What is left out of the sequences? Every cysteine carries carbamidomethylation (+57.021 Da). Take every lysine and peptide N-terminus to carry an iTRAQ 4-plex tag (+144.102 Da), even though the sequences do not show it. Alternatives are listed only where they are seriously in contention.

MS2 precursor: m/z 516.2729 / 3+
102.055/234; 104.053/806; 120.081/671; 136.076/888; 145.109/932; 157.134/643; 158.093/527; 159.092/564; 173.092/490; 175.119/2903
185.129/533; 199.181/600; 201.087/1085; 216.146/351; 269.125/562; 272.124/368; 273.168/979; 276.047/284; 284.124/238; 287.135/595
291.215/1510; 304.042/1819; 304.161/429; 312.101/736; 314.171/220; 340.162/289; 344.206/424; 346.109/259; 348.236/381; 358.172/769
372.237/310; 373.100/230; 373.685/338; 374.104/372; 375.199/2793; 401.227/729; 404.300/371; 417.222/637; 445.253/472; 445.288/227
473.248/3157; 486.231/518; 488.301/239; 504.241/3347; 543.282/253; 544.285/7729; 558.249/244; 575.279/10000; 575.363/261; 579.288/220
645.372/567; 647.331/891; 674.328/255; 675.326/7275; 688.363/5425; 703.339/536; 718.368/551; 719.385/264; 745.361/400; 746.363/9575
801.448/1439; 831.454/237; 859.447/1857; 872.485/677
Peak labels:
y(1) 175.119
y(2) 304.161
y(3) 375.199
y(4) 504.241
y(5) 575.279
y(6) 688.363
y(7) 801.448
y(7)++ 401.227
y(8) 872.485
b(1) 273.168
b(2) 344.206
b(3) 473.248
b(4) 544.285
b(5) 675.326
b(6) 746.363
b(7) 859.447
y(1)-NH3 158.093
y(2)-NH3 287.135
y(3)-NH3 358.172
y(4)-H2O 486.231
y(5)-NH3 558.249
a(3) 445.253
a(5) 647.331
a(6) 718.368
a(7) 831.454
int AL-CO 157.134
int AE-CO 173.092
int AL 185.129
int AE 201.087
int AEA 272.124
int LAE 314.171
E immonium 102.055
M immonium 104.053
tag ion 145.109
Top hit: QAEAMALLAEAER
Posterior probability: 0.99
Runners-up: none in contention
Molecular formula: C62[13C]3H111N18[15N]O22S; Error: +1.7 ppm; Share of listed intensity explained: 82%; Bonds covered: 12 of 12; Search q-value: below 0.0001; Protein's organism: Mus musculus; Measured neutral mass: 1545.797 Da

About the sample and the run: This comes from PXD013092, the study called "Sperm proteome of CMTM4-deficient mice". The biological source of the sample is Mus musculus. Experimental condition: material: sperm; itraq mix: Cmtm4 knockout and wild type. Proteolytic enzyme: trypsin. The measurements were made on Q Exactive.